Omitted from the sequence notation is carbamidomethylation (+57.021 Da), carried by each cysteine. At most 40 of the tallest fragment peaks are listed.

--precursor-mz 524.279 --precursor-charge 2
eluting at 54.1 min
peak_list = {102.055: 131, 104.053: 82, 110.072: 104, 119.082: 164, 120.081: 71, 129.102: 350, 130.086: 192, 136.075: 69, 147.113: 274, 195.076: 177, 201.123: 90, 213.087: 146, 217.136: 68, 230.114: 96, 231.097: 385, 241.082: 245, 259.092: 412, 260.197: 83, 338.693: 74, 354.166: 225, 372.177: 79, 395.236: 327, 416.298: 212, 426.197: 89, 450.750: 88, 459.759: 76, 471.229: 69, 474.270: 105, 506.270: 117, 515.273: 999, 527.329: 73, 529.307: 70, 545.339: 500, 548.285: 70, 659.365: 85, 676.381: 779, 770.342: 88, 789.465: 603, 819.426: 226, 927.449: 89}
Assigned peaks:
m/z 147.113: y1 +K
m/z 260.197: y2 +L
m/z 416.298: y3 +R
m/z 545.339: y4 +E
m/z 676.381: y5 +M
m/z 338.693: y5++
m/z 789.465: y6 +L
m/z 395.236: y6++
m/z 459.759: y7++ +E
m/z 259.092: b2 +EE
m/z 372.177: b3 +L
m/z 129.102: y1-H2O
m/z 130.086: y1-NH3
m/z 527.329: y4-H2O
m/z 450.750: y7-H2O++
m/z 241.082: b2-H2O
m/z 354.166: b3-H2O
m/z 102.055: a1
m/z 231.097: a2
m/z 515.273: parent-H2O++
m/z 104.053: imm M
Putative IDs:
1. EELMERLK: 99%
PTMs: none
Elemental formula: C44H78N12O15S
Intensity explained: 76%
Cleavages seen: 7 of 7

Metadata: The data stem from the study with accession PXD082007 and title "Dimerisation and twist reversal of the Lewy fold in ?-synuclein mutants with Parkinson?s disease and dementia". Sample from Homo sapiens. The sample: material: brain; extract: sarkosyl-insoluble fraction; clinical group: Parkinson's disease; method: label-free LC-MS/MS, Q Exactive Plus. The digesting enzyme was trypsin. Fragmentation: HCD.